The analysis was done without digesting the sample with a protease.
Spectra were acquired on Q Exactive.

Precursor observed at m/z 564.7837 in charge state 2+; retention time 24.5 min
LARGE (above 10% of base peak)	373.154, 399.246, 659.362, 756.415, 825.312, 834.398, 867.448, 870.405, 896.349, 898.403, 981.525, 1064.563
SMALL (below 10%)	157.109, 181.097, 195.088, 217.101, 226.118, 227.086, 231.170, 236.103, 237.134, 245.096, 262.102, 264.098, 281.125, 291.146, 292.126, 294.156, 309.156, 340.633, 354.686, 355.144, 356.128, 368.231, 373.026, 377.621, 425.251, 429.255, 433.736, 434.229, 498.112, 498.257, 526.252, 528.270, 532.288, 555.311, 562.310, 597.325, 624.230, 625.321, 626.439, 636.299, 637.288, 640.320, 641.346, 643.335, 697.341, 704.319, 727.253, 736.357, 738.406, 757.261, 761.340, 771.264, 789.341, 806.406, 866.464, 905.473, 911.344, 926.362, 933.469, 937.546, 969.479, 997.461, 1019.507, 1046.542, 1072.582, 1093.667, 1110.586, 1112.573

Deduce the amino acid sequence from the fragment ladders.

Precursor m/z 564.7837 at 2+ works out to 1127.553 Da neutral mass.

The y ladder begins at 19.018 (water plus a proton) and is read from the C-terminus:
y2 231.170: +212.152 = tentatively L/I + V, order unknown
y3 368.231: +137.061 = H
y4 425.251: +57.020 = G
y5 562.310: +137.059 = H
y6 659.362: +97.052 = P
y7 756.415: +97.053 = P
y9 981.525: +225.110 = tentatively P + Q, order unknown
The whole peptide (MH+) lies 147.04 above the last y ion, matching M(+15.99)

b series | from N-terminus | start H+ (1.007):
b2 245.096: +244.089 = tentatively D + E, or M(+15.99) + P, order unknown
b3 373.154: +128.058 = Q
b? 704.319: +331.165 = a stretch of undetermined residues
b? 761.340: +57.021 = G
b? 898.403: +137.063 = H
b? 997.461: +99.058 = V
Final b -> MH+ less water: 113.09 = L/I

The complement of y 981.525 lies 97.05 from b 245.096: P

The peptide assignment is M(ox)PQPPHGHVL, for which the calculated mass is 1127.555 Da. Caveat: nothing in these steps tells L from I.

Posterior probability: 99%
Fragment ions: 181.097 is b2-CH4SO, 195.088 is internal HG, 217.101 is a2, 226.118 is internal PQ, 227.086 is b2-H2O, 231.170 is y2, 237.134 is internal HV, 245.096 is b2, 294.156 is internal GHV, 309.156 is b3-CH4SO, 355.144 is b3-H2O, 356.128 is b3-NH3, 368.231 is y3, 373.154 is b3, 425.251 is y4, 434.229 is y8-NH3++, 526.252 is internal PPHGH, 528.270 is internal PHGHV, 562.310 is y5, 625.321 is internal PPHGHV, 640.320 is b6-CH4SO, 659.362 is y6, 697.341 is b7-CH4SO, 704.319 is b6, 756.415 is y7, 761.340 is b7, 834.398 is b8-CH4SO, 867.448 is y8-NH3, 870.405 is a8, 898.403 is b8, 933.469 is b9-CH4SO, 969.479 is a9, 981.525 is y9, 997.461 is b9